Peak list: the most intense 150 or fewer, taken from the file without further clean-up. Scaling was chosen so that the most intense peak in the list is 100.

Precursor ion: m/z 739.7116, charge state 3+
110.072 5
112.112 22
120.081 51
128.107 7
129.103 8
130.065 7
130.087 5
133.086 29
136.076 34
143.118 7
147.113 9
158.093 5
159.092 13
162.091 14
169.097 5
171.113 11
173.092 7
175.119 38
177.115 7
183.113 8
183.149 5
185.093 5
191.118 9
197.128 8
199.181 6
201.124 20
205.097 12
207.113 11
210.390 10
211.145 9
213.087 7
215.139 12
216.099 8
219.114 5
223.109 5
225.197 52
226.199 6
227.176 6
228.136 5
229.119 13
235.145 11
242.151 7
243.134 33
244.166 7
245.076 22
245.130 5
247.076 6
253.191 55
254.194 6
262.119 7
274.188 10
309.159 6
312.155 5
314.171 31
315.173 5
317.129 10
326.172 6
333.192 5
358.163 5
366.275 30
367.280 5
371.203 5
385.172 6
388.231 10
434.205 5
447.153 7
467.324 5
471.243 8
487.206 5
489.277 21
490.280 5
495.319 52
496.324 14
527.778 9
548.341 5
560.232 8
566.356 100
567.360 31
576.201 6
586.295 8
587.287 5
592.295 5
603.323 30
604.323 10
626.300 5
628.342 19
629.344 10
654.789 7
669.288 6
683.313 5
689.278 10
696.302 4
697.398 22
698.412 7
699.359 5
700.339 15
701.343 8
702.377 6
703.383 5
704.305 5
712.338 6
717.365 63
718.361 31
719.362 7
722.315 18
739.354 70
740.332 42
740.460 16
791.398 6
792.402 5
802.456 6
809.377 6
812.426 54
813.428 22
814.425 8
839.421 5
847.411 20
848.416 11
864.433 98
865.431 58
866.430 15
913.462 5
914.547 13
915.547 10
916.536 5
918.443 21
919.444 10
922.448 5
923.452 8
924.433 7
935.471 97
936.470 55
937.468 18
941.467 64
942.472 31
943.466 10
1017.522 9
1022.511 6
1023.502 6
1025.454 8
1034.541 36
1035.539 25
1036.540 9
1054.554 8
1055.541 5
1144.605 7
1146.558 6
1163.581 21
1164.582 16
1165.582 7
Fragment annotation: 175.119 is y1 +R; 274.188 is y2 +V; 388.231 is y3 +N; 489.277 is y4 +T; 603.323 is y5 +N; 717.365 is y6 +N; 864.433 is y7 +F; 935.471 is y8 +A; 1034.541 is y9 +V; 1163.581 is y10 +E; 253.191 is b2 +(+26)-LL; 366.275 is b3 +L; 495.319 is b4 +E; 566.356 is b5 +A; 697.398 is b6 +M; 812.426 is b7 +D; 941.467 is b8 +E; 1054.554 is b9 +L; 158.093 is y1-NH3; 371.203 is y3-NH3; 586.295 is y5-NH3; 699.359 is y6-H2O; 700.339 is y6-NH3; 847.411 is y7-NH3; 918.443 is y8-NH3; 1017.522 is y9-NH3; 1146.558 is y10-NH3; 548.341 is b5-H2O; 923.452 is b8-H2O; 112.112 is a1; 225.197 is a2; 467.324 is a4; 143.118 is int(VA-CO); 171.113 is int(VA); 191.118 is int(AF-CO); 199.181 is int(LL-CO); 201.124 is int(EV-CO); 215.139 is int(LE-CO); 216.099 is int(NT); 219.114 is int(AF); 227.176 is int(LL); 229.119 is int(EV); 243.134 is int(LE); 245.076 is int(DE); 247.076 is int(MD); 262.119 is int(FN); 314.171 is int(LEA); 358.163 is int(DEL); 447.153 is int(EAMD); 471.243 is int(ELEV); 487.206 is int(DELE); 120.081 is immonium F; 226.199 is a2 isotope; 254.194 is b2 isotope; 315.173 is int(LEA) isotope; 367.280 is b3 isotope; 490.280 is y4 isotope; 496.324 is b4 isotope; 567.360 is b5 isotope; 604.323 is y5 isotope; 701.343 is y6-NH3 isotope; 813.428 is b7 isotope; 814.425 is b7 2nd isotope; 848.416 is y7-NH3 isotope; 865.431 is y7 isotope; 866.430 is y7 2nd isotope; 919.444 is y8-NH3 isotope; 936.470 is y8 isotope; 937.468 is y8 2nd isotope; 942.472 is b8 isotope; 1035.539 is y9 isotope; 1036.540 is y9 2nd isotope; 1164.582 is y10 isotope; 1165.582 is y10 2nd isotope
Peptide candidates:
  (+26)-LLLEAMDELEVAFNNTNVR (very likely)
Calculated mass: 2216.1147 Da
Intensity explained: 69%
Bond coverage: 17 of 18
Neutral mass: 2216.113 Da

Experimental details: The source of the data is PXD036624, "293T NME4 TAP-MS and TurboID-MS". The biological source of the sample is Homo sapiens. Recorded for this sample: strain: HEK293T; material: cells; treatment: bait: NME4. The protease used was trypsin. The instrument in this experiment was Q Exactive HF; ions were fragmented by HCD.